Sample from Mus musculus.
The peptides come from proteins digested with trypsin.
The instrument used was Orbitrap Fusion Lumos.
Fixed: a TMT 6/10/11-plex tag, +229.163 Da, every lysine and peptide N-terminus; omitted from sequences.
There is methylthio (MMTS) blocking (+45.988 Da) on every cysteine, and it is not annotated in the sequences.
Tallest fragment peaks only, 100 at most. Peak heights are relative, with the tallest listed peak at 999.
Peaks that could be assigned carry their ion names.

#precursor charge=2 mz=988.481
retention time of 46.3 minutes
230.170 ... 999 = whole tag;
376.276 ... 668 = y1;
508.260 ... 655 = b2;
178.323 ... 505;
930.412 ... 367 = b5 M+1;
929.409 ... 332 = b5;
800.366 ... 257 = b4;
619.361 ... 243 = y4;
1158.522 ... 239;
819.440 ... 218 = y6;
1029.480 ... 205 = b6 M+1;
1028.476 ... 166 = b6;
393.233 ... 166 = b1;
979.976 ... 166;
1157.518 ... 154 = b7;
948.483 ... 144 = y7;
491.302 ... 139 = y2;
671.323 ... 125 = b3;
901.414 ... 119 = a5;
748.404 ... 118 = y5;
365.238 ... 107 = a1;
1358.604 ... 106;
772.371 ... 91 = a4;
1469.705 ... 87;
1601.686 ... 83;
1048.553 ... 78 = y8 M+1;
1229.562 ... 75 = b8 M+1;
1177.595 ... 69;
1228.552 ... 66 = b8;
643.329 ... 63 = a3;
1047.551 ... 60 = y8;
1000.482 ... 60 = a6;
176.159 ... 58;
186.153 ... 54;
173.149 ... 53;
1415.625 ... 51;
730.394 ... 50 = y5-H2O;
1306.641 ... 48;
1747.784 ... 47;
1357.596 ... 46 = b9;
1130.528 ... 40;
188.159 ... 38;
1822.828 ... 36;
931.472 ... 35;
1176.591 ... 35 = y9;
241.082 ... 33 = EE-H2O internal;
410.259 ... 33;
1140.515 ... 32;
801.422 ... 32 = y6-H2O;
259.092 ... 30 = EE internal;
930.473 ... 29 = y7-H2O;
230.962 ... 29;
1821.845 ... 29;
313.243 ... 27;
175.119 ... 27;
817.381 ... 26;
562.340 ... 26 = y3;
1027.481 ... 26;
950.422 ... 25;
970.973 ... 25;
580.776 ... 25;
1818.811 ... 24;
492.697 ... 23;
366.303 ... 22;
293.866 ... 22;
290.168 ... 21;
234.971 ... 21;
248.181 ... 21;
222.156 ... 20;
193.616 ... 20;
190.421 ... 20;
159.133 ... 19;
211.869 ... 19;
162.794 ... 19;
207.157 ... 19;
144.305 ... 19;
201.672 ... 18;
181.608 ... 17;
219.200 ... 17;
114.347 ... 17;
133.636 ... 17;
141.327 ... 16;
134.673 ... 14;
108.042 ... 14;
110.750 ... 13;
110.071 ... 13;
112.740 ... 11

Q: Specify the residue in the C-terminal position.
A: The residue is lysine (K).

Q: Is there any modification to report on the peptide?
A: Yes, record deamidation on N12.

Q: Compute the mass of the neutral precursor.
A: 1974.947 Da, found by subtracting 1.00728 from the m/z and multiplying the difference by 2.

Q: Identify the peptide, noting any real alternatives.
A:
1) YDYEEVEAEGAN(deam)K 99%

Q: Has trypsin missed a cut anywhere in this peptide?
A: It has none.